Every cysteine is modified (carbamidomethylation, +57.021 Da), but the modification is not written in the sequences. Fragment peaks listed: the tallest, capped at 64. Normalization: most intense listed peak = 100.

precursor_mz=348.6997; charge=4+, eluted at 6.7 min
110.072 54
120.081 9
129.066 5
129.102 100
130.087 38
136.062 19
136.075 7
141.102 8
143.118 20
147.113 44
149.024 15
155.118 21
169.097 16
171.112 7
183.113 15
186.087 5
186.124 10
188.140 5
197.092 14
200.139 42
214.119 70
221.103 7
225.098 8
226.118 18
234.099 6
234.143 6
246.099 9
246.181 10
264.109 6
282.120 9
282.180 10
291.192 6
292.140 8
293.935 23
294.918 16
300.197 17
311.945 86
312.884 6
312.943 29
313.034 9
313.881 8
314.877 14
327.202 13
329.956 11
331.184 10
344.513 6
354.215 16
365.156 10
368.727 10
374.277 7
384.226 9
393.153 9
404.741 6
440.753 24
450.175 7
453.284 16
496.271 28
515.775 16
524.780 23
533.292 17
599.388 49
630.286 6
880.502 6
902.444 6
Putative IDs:
* VNIGQGSHPQKVK, 99%
Modifications: none; Monoisotopic mass: 1390.7681 Da; Precursor mass error: +1.1 ppm; Matched intensity: 52%; Bond coverage: 9 of 12; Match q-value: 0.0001; From protein: Filamin-B (FLNB, O75369); Residues: 734-746; Protein's organism: Homo sapiens; Order not fixed by the main ion series: V1-N2, G6-S7, P9-Q10
Peak assignments:
y1 147.113
y2 246.181
y3 374.277
y5 599.388
y5(2+) 300.197
y6(2+) 368.727
y8 880.502
y8(2+) 440.753
y10(2+) 533.292
b2 214.119
b3 327.202
b4 384.226
y1-18 129.102
y1-17 130.087
y9-17(2+) 496.271
y10-17(2+) 524.780
b2-17 197.092
a2 186.124
internal GSH-18 264.109
internal GSH 282.120
internal PQK 354.215
internal PQKV 453.284
imm. H 110.072

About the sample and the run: The sample under study is from Homo sapiens. The sample: strain: LN308 glioblastoma cell line; material: conditioned medium (secretome); medium: serum-free DMEM; extract: ethanol-precipitated proteins, tryptic digest. Protein cleavage by trypsin. Acquired on Q Exactive with HCD.